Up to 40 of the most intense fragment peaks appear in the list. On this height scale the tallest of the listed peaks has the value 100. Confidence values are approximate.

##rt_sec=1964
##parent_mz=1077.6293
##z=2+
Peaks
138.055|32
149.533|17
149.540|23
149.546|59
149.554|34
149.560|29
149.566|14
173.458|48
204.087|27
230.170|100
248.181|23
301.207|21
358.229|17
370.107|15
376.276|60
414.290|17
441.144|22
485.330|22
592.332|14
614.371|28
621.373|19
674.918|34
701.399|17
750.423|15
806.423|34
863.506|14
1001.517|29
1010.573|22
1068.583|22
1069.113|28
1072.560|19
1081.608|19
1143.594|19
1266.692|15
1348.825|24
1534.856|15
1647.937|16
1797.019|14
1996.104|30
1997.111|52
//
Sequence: [TMT6plex]-QAYVDK[TMT6plex]LEELMK[TMT6plex]
Posterior probability: 0.99
Alternatives: -
Monoisotopic mass: 2153.2375 Da
Precursor mass error: +3.1 ppm
Matched intensity: 34%
Organism: Homo sapiens
Measured neutral mass: 2153.244 Da
Stretches of unproven order: V4-D5, K6-E9
What each peak is: y1 at 376.276; y7 at 1348.825; y7^2 at 674.918; y10^2 at 863.506; y11 at 1797.019; b1 at 358.229; b3 at 592.332; b5 at 806.423; b9 at 1534.856; b10 at 1647.937; p-NH3^2 at 1069.113; whole tag at 230.170

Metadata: Organism(s): Homo sapiens. Sample conditions: material: sperm from semen; clinical group: normal. The proteins had been digested by trypsin. Mass spectrometer: Orbitrap Fusion. Fragmentation method: HCD.